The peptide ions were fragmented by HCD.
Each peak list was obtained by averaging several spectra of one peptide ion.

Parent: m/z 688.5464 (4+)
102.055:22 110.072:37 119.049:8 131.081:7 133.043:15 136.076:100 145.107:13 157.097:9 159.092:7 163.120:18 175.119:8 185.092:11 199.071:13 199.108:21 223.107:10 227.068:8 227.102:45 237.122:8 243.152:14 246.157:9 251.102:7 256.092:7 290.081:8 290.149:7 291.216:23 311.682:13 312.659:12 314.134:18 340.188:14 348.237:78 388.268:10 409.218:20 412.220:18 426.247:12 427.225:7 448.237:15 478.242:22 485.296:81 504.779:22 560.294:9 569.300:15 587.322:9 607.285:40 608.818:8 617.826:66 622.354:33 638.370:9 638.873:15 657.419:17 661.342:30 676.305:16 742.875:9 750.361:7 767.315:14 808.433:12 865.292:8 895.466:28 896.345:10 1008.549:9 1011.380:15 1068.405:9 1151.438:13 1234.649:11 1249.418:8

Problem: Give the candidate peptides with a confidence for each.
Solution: {"[iTRAQ4plex]-TYS[Phospho]EC[Carbamidomethyl]EDGTYSPEISWHHGK[iTRAQ4plex]": "very high, 99%"}

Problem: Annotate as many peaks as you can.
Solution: 102.055 (immonium E) | 110.072 (immonium H) | 133.043 (immonium C(cam)) | 136.076 (immonium Y) | 145.107 (tag ion) | 157.097 (int. SP-CO) | 159.092 (immonium W) | 185.092 (int. SP) | 199.108 (int. PE-CO) | 223.107 (int. YS-CO) | 227.102 (int. PE) | 243.152 (y3^2+) | 246.157 (b1) | 251.102 (int. YS) | 290.081 (int. EC[Carbamidomethyl]) | 291.216 (y1) | 311.682 (y4^2+) | 314.134 (int. SPE) | 340.188 (int. PEI) | 348.237 (y2) | 409.218 (b2) | 412.220 (y9^3+) | 427.225 (int. SPEI) | 448.237 (y6^2+) | 478.242 (b3-H3PO4) | 485.296 (y3) | 504.779 (y7^2+) | 560.294 (y8-H2O^2+) | 569.300 (y8^2+) | 607.285 (b4-H3PO4) | 608.818 (y9-H2O^2+) | 617.826 (y9^2+) | 622.354 (y4) | 661.342 (y10^2+) | 742.875 (y11^2+) | 750.361 (int. PEISWH) | 767.315 (b5-H3PO4) | 808.433 (y5) | 865.292 (b5) | 895.466 (y6) | 1008.549 (y7) | 1011.380 (b7-H3PO4) | 1068.405 (b8-H3PO4) | 1234.649 (y9) | 1249.418 (b9-H2O)

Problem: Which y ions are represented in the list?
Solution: y1, y2, y3, y4, y5, y6, y7, y8, y9, y10 and y11.

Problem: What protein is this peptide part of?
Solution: Phosphatidylserine synthase 1 (Ptdss1, Q99LH2), residues 415 to 434.

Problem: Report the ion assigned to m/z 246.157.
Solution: mz=246.157; ion=b1; description=the first residue (T), charge 1+

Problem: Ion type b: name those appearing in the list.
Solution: b1, b2 and b5.